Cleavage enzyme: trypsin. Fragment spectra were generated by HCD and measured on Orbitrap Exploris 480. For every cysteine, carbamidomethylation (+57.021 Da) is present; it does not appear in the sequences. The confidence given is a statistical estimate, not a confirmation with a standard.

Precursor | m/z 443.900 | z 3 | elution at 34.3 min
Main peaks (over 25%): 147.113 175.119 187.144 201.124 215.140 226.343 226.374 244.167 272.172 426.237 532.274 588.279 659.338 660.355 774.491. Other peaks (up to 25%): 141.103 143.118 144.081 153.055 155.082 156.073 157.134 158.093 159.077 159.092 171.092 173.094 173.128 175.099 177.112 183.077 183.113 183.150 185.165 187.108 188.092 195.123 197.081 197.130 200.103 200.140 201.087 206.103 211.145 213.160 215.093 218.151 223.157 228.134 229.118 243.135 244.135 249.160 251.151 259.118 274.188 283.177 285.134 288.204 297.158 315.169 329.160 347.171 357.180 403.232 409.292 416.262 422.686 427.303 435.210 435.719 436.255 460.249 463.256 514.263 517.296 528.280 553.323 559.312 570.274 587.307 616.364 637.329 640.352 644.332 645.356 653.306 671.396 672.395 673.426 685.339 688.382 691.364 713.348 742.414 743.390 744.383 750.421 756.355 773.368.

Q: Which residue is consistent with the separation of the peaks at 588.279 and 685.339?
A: Delta = 97.060; match: proline (P) (residue mass 97.053).

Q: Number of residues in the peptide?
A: A total of 11 residues.

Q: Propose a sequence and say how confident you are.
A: KALCDPLEEVR
Confidence: 99%

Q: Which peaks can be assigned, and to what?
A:
y1-NH3: 158.09
y1: 175.12
b2-NH3: 183.11
b2: 200.14
y2: 274.19
y3: 403.23
y4-H2O: 514.26
y4: 532.27
b5-H2O: 570.27
b5: 588.28
y5: 645.36
b6: 685.34
y6: 742.41

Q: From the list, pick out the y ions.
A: y1, y2, y3, y4, y5 and y6.

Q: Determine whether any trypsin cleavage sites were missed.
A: 1; cleavage was missed after K1.